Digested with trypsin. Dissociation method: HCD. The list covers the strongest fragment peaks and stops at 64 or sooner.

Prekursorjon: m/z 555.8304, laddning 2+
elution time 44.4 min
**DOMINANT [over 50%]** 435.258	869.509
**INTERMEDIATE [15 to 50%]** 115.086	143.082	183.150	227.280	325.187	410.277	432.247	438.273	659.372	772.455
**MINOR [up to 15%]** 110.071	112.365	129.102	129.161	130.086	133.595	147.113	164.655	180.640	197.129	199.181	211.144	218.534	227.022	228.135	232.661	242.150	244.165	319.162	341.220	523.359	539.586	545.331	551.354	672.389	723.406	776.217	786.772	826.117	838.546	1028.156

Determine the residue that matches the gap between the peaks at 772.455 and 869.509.
The step is 97.054; proline (P) has residue mass 97.053 and matches it.

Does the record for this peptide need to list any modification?
Nope.

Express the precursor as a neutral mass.
From (m/z − 1.00728) × 2 we get 1109.646 Da.

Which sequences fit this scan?
#1 AAVPLNILGDK - firm

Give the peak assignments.
869.509 y8, 435.258 y8^2, 659.372 y6, 143.082 b2, 183.150 internal PL-28, 325.187 internal PLN, 772.455 y7, 438.273 internal PLNI, 115.086 a2, 432.247 y4, 211.144 internal PL, 319.162 y3, 197.129 internal VP, 545.331 y5, 242.150 b3, 551.354 internal PLNIL, 147.113 y1, 129.102 y1-18, 228.135 internal LN, 341.220 internal LNI, 130.086 y1-17

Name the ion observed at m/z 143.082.
The ion b2 accounts for m/z 143.082: the first 2 residues (AA), charge 1+.

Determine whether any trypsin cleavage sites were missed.
Zero missed sites.

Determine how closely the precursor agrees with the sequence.
Referenced to the computed m/z of 555.8295, the error is +1.6 ppm.

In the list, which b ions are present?
b2 and b3.